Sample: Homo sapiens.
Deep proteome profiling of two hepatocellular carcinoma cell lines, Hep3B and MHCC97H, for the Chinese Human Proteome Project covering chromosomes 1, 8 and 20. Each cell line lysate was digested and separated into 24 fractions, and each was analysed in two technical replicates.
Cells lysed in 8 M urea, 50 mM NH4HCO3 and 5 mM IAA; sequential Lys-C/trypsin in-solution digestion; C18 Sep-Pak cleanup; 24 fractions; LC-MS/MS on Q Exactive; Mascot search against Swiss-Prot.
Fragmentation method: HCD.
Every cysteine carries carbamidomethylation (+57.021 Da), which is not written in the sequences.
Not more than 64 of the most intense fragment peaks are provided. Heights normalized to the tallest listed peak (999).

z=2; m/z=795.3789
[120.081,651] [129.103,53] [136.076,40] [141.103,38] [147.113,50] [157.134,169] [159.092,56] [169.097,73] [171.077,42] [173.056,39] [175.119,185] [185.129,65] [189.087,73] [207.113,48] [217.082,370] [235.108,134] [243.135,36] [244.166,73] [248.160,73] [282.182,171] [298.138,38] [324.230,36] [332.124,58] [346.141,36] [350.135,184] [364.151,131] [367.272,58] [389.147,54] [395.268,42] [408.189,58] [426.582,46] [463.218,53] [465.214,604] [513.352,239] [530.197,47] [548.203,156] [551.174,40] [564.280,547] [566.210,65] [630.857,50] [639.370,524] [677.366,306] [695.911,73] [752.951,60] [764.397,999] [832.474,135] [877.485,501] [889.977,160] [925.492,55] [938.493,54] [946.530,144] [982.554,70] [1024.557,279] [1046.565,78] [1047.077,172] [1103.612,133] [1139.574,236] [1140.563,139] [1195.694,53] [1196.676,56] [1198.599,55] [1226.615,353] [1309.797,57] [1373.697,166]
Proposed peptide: TDFSDFLSIVGCTK
Est. probability: 0.99
PTMs: only the fixed ones | Formula: C70H108N16O24S | Theoretical neutral mass: 1588.7443 Da | Precursor mass error: -0.7 ppm | Cleavages seen: 12 of 13 | Neutral mass: 1588.743 Da
Fragment annotation: y7 at 764.397, imm. F at 120.081, y4 at 465.214, y5 at 564.280, y8 at 877.485, b2 at 217.082, y11 at 1226.615, y6 at 677.366, y9 at 1024.557, y10 at 1139.574, internal DFS at 350.135, y12 at 1373.697, b5-H2O at 548.203, internal FS at 235.108, b3 at 364.151, a2 at 189.087, y2 at 248.160, b5 at 566.210, internal DFS-H2O at 332.124, y3 at 408.189, internal SDFL at 463.218, y1-H2O at 129.103, y1 at 147.113, internal FS-CO at 207.113, b3-H2O at 346.141